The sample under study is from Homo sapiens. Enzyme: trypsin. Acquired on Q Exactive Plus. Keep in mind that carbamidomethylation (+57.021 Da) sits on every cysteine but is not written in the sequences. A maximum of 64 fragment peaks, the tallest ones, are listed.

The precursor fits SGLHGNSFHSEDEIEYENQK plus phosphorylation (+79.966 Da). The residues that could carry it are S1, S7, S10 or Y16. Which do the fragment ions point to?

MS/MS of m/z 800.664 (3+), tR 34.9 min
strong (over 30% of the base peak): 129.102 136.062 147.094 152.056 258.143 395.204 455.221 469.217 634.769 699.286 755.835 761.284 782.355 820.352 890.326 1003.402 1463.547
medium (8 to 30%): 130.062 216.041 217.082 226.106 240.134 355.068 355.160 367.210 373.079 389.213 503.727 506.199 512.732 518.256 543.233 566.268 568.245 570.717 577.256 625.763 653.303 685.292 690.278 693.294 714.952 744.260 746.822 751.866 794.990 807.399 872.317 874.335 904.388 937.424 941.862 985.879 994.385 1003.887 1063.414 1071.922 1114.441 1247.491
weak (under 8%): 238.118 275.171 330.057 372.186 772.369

Evidence: b12++ at 634.769, b13++ at 699.286 and y6 at 890.326. Fits Y16. Does not fit S10. Ion(s) b12++ at 634.769, b13++ at 699.286 and y6 at 890.326: match for Y16, no match for S7. Ion evidence (b12++ at 634.769, b13++ at 699.286 and y7 at 1003.402) fits Y16, not S1. Site: Y16. Peptide: SGLHGNSFHSEDEIEY[Phospho]ENQK.

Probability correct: 99%
Peaks accounted for: 275.171 y2, 389.213 y3, 518.256 y4, 761.284 y5, 890.326 y6, 1003.402 y7, 1247.491 y9, 1463.547 y11, 874.335 y13++, 1071.922 y17++, 714.952 y17+++, 258.143 b3, 395.204 b4, 566.268 b6, 653.303 b7, 937.424 b9, 469.217 b9++, 512.732 b10++, 577.256 b11++, 634.769 b12++, 699.286 b13++, 755.835 b14++, 820.352 b15++, 941.862 b16++, 1063.414 b18++, 129.102 y1-H2O, 372.186 y3-NH3, 744.260 y5-NH3, 872.317 y6-H2O, 1114.441 y8-H2O, 994.385 y16-H2O++, 240.134 b3-H2O, 782.355 b8-H2O, 503.727 b10-H2O++, 568.245 b11-H2O++, 625.763 b12-H2O++, 690.278 b13-H2O++, 746.822 b14-H2O++, 367.210 a4, 794.990 precursor-NH3+++, 217.082 SE internal, 355.068 EY[Phospho]-H2O internal, 373.079 EY[Phospho] internal, 216.041 immonium Y(ph)